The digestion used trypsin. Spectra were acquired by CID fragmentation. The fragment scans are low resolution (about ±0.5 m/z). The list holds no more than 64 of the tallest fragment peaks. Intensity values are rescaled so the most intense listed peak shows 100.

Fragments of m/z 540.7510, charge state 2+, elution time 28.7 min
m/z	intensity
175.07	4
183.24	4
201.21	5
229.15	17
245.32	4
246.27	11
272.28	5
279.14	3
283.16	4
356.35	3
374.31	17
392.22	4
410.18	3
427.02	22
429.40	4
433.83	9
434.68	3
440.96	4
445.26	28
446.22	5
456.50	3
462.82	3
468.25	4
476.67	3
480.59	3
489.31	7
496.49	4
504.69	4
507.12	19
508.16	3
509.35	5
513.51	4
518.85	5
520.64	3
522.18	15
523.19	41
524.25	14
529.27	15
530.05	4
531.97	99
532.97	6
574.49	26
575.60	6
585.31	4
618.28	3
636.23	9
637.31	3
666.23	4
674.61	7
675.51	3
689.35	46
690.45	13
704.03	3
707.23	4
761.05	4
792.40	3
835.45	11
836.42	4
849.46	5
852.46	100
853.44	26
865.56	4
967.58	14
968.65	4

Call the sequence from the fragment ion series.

The precursor, m/z 540.7510 with charge state 2+, has neutral mass 1079.487 Da.

y ladder from the C-terminus, baseline water + proton = 19.018:
y2 246.27: +227.25 = possibly A + R, or K/Q + V, or L/I + N (order not shown)
y3 374.31: +128.04 = K/Q
y4 445.26: +70.95 = A
y5 574.49: +129.23 = E
y6 689.35: +114.86 = D
y7 852.46: +163.11 = Y
y8 967.58: +115.12 = D
From the end of the y ladder to the whole peptide (MH+): 112.91 = L/I

b-ion ladder, read starting at the N-terminus, from a single proton (1.007):
b2 229.15: +228.14 = possibly D + L/I, or E + V, or M + P, or N + N (order not shown)
b3 392.22: +163.07 = Y
b5 636.23: +244.01 = possibly D + E, or F + P, or L/I + M, or M(+15.99) + P (order not shown)
b7 835.45: +199.22 = possibly A + K/Q (order not shown)
The whole peptide (MH+ - H2O) lies 227.03 above the last b ion, matching possibly A + R, or K/Q + V, or L/I + N (order not shown)

These steps get as far as LDYDEA(K/Q)[227.25], leaving the gaps open. L stands for leucine or isoleucine, which have the same mass.

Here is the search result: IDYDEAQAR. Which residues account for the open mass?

227.25 = AR (calculated 227.138)
The whole peptide comes to 1079.488 Da, against 1079.487 measured.

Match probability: 99%
Fragment annotation: 246.27 [y2] | 374.31 [y3] | 445.26 [y4] | 574.49 [y5] | 689.35 [y6] | 852.46 [y7] | 427.02 [y7²⁺] | 967.58 [y8] | 229.15 [b2] | 392.22 [b3] | 636.23 [b5] | 835.45 [b7] | 356.35 [y3-H2O] | 489.31 [b4-H2O] | 618.28 [b5-H2O] | 201.21 [a2] | 531.97 [precursor-H2O²⁺] | 446.22 [y4 M+1] | 575.60 [y5 M+1] | 637.31 [b5 M+1] | 690.45 [y6 M+1] | 836.42 [b7 M+1] | 853.44 [y7 M+1] | 968.65 [y8 M+1]